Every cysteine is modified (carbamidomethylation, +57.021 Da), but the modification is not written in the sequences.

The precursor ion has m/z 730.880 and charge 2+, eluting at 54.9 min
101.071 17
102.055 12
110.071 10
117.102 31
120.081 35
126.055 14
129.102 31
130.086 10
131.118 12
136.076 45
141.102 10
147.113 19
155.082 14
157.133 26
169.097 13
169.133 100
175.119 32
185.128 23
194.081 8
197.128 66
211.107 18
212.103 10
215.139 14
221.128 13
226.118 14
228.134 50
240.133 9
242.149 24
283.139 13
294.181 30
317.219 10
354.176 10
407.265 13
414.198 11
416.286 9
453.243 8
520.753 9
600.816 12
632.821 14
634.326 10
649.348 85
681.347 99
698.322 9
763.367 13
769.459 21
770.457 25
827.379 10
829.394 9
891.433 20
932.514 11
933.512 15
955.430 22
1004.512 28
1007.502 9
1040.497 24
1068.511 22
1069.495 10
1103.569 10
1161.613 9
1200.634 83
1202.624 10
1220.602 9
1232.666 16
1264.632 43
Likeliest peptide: VPPVLQEYM(ox)GGVR
Estimated confidence: high
PTMs: oxidation on M9; Chemical formula: C65H105N17O19S; Monoisotopic mass: 1459.7493 Da; Explained intensity: 52%; Bond coverage: 7 of 12; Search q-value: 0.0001; Species: Phaeocystis antarctica; Neutral mass: 1459.745 Da; Residues the ladder does not order: Q6-E7, Y8-V12
Assignments: y1 +R (175.119); y6 (698.322); y8 +QE (955.430); y9 +L (1068.511); y11 +PV (1264.632); y11++ (632.821); y12++ +P (681.347); b2 +VP (197.128); b3 +P (294.181); y6-CH4SO (634.326); y8-CH4SO (891.433); y9-CH4SO (1004.512); y11-CH4SO (1200.634); y12-CH4SO++ (649.348); a2 (169.133); int(PPVL) (407.265); immonium Q (101.071); immonium E (102.055); immonium Y (136.076)
Likely interfering peptide: VQADIYPNAAVGLK, charge 2, m/z 729.90; its peaks: y1 (147.113); b2 (228.134); y3 (317.219); b4 (414.198); y4 (416.286); y8 (769.459); y9 (932.514)

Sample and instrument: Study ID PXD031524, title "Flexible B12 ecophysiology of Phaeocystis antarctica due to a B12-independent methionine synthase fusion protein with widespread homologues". This one is from Phaeocystis antarctica. Digestion: trypsin. The mass spectrometer used for acquisition was Q Exactive.